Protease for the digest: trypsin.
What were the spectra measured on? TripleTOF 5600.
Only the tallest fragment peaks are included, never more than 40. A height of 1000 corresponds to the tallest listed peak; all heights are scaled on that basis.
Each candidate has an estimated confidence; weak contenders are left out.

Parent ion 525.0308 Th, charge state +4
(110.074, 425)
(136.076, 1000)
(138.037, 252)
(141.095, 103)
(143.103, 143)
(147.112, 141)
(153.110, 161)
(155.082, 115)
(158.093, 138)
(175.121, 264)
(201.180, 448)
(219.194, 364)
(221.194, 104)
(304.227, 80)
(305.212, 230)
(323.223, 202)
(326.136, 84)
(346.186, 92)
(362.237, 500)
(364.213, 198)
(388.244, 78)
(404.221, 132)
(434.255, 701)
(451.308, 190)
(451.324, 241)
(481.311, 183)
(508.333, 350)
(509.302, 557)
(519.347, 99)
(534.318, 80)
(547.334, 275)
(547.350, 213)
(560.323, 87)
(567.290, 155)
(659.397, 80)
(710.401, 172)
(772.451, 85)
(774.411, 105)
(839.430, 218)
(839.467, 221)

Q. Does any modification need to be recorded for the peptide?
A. Yes, the peptide is modified: an iTRAQ 8-plex tag on the N-terminus and an iTRAQ 8-plex tag on K13.

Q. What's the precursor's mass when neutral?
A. 2096.094 Da, which is the difference m/z − 1.00728 multiplied by 4.

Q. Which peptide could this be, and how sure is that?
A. (+304.21)-ELYEIASTNYTGK(+304.21)
Est. probability: 99%
Alternatives: none

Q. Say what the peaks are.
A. 451.32 [y1] | 508.33 [y2] | 772.45 [y4] | 434.26 [b1] | 547.33 [b2] | 710.40 [b3] | 839.43 [b4] | 519.35 [a2] | 136.08 [Imm-Y] | 305.21 [intact tag]